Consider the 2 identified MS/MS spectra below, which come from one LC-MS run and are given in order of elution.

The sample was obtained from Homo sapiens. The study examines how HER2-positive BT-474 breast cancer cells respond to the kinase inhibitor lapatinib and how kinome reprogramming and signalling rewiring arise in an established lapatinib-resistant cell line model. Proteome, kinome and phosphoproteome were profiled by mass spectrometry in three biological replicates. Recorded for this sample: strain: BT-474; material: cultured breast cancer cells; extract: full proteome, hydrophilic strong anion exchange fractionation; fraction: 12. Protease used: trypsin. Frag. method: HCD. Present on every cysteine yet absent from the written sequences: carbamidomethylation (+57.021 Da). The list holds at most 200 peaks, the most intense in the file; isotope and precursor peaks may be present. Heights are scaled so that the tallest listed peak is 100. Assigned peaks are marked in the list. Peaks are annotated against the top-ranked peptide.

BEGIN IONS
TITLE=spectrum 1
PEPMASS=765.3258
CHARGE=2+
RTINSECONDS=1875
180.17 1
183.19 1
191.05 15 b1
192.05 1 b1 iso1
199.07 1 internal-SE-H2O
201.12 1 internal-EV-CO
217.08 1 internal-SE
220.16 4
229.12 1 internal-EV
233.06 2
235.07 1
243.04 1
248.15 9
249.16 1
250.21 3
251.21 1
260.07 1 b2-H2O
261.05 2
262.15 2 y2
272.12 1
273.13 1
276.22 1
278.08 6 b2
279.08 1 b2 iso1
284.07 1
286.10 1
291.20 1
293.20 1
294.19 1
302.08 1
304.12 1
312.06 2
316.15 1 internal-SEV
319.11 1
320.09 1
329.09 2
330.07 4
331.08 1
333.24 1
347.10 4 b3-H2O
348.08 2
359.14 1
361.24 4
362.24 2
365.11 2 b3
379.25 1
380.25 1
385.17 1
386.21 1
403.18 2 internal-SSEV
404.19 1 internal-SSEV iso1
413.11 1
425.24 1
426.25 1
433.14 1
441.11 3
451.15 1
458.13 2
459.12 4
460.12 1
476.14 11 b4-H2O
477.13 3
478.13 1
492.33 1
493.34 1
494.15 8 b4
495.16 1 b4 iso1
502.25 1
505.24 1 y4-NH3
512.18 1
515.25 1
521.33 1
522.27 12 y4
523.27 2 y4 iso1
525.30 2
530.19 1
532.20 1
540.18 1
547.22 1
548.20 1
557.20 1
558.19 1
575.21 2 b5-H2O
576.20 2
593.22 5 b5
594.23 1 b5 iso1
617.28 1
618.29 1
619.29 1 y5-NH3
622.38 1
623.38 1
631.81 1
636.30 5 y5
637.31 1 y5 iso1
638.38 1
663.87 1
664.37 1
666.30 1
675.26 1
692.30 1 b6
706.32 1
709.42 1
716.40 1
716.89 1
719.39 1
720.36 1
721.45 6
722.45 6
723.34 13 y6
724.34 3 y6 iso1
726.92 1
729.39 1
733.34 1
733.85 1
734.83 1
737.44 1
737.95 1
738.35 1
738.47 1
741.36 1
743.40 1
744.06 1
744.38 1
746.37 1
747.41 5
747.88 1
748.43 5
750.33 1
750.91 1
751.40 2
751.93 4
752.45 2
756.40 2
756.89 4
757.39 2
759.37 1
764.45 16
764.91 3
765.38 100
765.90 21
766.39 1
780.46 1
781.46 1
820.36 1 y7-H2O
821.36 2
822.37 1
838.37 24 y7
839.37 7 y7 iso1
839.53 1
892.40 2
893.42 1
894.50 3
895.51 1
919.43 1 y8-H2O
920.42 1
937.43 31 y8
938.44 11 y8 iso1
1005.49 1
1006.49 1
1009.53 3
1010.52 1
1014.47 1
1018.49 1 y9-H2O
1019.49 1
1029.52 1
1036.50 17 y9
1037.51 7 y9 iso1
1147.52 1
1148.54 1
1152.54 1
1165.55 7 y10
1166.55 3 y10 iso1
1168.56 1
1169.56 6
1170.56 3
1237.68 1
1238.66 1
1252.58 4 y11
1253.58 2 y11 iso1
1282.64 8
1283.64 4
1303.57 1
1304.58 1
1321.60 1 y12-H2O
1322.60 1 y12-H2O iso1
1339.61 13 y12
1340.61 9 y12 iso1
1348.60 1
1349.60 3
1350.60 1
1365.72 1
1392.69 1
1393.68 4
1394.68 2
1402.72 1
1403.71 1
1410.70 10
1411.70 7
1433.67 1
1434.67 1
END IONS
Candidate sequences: {"[Carbamyl]-M[Oxidation]SSEVVDSNPYSR": 0.99}
Matched intensity: 41%; Protein match: Ubiquitin-like modifier-activating enzyme 5 (UBA5, Q9GZZ9); Protein positions: 43-55

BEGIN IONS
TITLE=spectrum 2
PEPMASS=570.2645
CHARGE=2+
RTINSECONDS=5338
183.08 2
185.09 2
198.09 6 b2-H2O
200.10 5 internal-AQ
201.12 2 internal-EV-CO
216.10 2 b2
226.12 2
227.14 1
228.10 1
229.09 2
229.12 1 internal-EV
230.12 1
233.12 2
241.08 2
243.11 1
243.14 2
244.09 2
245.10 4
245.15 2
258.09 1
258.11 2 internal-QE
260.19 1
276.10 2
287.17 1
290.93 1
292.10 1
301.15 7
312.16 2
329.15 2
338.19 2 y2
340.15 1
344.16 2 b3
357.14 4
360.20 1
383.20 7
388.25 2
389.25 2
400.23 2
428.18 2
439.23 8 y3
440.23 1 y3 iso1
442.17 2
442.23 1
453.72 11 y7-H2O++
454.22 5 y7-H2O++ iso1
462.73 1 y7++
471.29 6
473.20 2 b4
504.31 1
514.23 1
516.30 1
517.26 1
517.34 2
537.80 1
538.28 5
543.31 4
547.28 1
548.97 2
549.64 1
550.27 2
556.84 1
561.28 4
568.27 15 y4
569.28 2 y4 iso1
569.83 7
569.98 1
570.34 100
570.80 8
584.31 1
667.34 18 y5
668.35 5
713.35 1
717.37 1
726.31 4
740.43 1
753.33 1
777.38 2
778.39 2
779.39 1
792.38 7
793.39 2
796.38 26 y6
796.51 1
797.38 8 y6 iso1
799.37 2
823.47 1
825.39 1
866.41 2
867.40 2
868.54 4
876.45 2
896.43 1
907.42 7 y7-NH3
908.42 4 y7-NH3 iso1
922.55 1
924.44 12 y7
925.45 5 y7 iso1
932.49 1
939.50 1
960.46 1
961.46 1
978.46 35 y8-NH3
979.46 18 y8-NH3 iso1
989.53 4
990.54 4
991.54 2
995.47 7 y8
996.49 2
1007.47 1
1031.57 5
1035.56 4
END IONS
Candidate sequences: {"[Carbamyl]-TAQEVETYR": 0.90}
Matched intensity: 41%; Protein match: Probable ATP-dependent RNA helicase DDX5 (DDX5, P17844); Protein positions: 69-77